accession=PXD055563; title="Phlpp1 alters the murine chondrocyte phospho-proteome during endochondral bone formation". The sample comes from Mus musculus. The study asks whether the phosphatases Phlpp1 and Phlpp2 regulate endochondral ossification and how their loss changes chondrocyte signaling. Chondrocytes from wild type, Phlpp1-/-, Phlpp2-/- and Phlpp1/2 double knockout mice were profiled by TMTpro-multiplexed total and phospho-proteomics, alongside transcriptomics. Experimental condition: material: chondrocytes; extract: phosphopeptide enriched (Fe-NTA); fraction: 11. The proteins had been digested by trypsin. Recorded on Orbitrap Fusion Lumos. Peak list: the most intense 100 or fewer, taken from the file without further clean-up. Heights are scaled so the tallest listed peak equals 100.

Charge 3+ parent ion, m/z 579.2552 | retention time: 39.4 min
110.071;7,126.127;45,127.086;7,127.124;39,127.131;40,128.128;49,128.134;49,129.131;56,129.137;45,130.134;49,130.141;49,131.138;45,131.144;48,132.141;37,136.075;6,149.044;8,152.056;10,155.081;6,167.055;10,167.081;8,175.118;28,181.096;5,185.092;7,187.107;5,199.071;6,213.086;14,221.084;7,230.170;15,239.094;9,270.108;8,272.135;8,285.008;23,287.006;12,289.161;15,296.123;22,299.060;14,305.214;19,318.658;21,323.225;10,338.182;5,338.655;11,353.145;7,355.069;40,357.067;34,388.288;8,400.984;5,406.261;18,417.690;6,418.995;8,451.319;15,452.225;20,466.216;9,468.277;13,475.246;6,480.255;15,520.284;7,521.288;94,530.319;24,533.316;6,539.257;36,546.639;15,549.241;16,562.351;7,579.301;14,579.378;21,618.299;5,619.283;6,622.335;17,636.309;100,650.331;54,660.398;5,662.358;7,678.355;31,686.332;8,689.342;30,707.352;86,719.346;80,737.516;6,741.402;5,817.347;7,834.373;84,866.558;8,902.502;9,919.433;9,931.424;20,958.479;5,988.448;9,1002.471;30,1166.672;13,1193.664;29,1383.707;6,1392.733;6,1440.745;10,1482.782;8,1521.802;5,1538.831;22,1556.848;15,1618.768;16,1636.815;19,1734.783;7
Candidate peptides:
1. (tmtpro)-TDEGPDT(ph)PSYNR (confidence 99%)
Calculated mass: 1734.7423 Da | Explained intensity: 67% | Bonds covered: 10 of 11 | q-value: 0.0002 | Source protein: Centrosomal protein of 170 kDa (Cep170, Q6A065) | Protein positions: 906-917 | Protein's organism: Mus musculus | Measured neutral mass: 1734.744 Da
Peaks accounted for:
636.309 → y5
521.288 → b2
707.352 → b4
834.373 → y7-H3PO4
719.346 → y6-H3PO4
129.131 → tag reporter
650.331 → b3
130.134 → tag reporter
128.134 → tag reporter
130.141 → tag reporter
128.128 → tag reporter
131.144 → tag reporter
129.137 → tag reporter
126.127 → tag reporter
131.138 → tag reporter
127.131 → tag reporter
127.124 → tag reporter
132.141 → tag reporter
539.257 → y4
1002.471 → b7-H3PO4
689.342 → b4-H2O
175.118 → y1
318.658 → y5++
931.424 → y8-H3PO4
452.225 → y3
305.214 → whole tag
406.261 → b1
622.335 → a3
289.161 → y2
213.086 → int. PD
988.448 → y9-H3PO4
466.216 → y8-H3PO4++
919.433 → b6
270.108 → int. GPD
272.135 → y2-NH3
167.081 → int. PS-H2O
185.092 → int. PS
127.086 → int. GP-CO
155.081 → int. GP
417.690 → y7-H3PO4++
619.283 → y5-NH3
136.075 → Y immonium
618.299 → y5-H2O